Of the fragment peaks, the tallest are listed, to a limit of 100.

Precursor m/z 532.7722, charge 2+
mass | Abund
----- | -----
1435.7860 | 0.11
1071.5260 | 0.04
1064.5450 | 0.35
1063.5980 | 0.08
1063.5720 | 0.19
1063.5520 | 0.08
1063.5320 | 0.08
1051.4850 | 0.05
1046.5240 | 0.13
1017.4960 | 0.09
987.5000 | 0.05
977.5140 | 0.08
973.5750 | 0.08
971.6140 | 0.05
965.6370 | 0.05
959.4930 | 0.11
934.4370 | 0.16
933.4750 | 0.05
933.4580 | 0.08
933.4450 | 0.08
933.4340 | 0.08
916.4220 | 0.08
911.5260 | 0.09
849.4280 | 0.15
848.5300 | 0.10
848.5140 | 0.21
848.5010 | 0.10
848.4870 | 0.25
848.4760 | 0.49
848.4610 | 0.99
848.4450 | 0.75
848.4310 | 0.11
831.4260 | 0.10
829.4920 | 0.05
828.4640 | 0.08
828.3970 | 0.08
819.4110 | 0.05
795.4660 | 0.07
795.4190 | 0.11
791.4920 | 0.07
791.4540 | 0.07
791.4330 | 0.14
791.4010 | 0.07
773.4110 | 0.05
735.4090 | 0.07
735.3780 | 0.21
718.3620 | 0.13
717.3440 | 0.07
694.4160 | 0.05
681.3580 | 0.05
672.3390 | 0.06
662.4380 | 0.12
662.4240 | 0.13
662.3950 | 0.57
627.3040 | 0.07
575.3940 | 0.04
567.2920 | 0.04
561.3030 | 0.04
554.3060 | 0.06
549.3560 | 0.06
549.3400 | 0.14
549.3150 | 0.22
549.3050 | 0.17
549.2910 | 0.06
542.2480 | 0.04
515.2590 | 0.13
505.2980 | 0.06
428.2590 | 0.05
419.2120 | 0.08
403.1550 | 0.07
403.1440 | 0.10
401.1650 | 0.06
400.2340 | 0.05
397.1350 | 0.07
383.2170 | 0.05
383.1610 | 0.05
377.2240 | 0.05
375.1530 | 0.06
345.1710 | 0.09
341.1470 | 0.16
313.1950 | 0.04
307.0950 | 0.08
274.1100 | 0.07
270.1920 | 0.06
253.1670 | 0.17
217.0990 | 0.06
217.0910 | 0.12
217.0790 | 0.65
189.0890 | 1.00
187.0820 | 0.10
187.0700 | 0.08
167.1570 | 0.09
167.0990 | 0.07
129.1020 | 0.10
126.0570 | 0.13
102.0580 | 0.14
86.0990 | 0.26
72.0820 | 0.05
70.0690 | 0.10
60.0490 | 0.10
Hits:
  SEGEIRFNL, probability 99%
Theoretical neutral mass: 1063.5298 Da
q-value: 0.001
Protein match: Ubiquitin carboxyl-terminal hydrolase isozyme L5 (UCHL5, Q9Y5K5)
Protein positions: 212-220
Organism: Homo sapiens
Precursor neutral mass: 1063.530 Da
Annotation: 86.0990 = immonium L/I | 189.0890 = a2 | 217.0790 = b2 | 375.1530 = a4 | 403.1440 = b4 | 549.3150 = y4 | 662.3950 = y5 | 672.3390 = b6 | 791.4010 = a7 | 791.4330 = y6 | 819.4110 = b7 | 831.4260 = y7-NH3 | 848.4610 = y7 | 916.4220 = b8-NH3 | 933.4450 = b8 | 959.4930 = y8-H2O | 977.5140 = y8

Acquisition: Sample organism: Homo sapiens. Sample details: strain: LCL 721.220; material: B-lymphoblast cell line; genotype: HLA-B*44:05 W147A mutant with tapasin; extract: MHC class I immunoaffinity purified peptides, acid eluted; fraction: 1. No protease was added before measurement. The mass spectrometer used for acquisition was TripleTOF 5600.